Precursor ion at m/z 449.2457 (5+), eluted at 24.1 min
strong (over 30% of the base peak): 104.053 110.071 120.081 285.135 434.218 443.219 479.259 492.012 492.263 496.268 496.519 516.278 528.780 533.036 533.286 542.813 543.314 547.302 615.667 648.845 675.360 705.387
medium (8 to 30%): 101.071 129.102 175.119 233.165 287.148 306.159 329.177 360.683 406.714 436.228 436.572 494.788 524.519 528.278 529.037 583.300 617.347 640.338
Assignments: 175.119: y1 +R, 306.159: y2 +M, 434.218: y3 +Q, 547.302: y4 +L, 675.360: y5 +Q, 406.714: y6++ +H, 648.845: y10++, 705.387: y11++ +I, 516.278: y12+++ +H, 615.667: y15+++ +NAL, 583.300: b5, 640.338: y10-NH3++, 233.165: a2, 285.135: int FH, 436.228: int HNAL, 101.071: imm(Q), 104.053: imm(M), 110.071: imm(H), 120.081: imm(F)
Candidates:
  IFHNALHINKLEHQLQMR [0.99]
Mods: none
Error: -1.4 ppm
Share of listed intensity explained: 46%
Bonds covered: 11 of 17
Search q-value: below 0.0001
From protein: Exodeoxyribonuclease 7 large subunit (xseA, B2UMI1)
Order not fixed by the main ion series: I1-H3, N4-A5, N9-E12

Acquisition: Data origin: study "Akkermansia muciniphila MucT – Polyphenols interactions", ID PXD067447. Sample source (organism): Akkermansia muciniphila ATCC BAA-835. Sample conditions: strain: MucT (ATCC BAA-835); material: cells; medium: basal medium; treatment: vehicle control; time: 12 h. For digestion, trypsin was used. Run on Orbitrap Exploris 480, fragmented with HCD.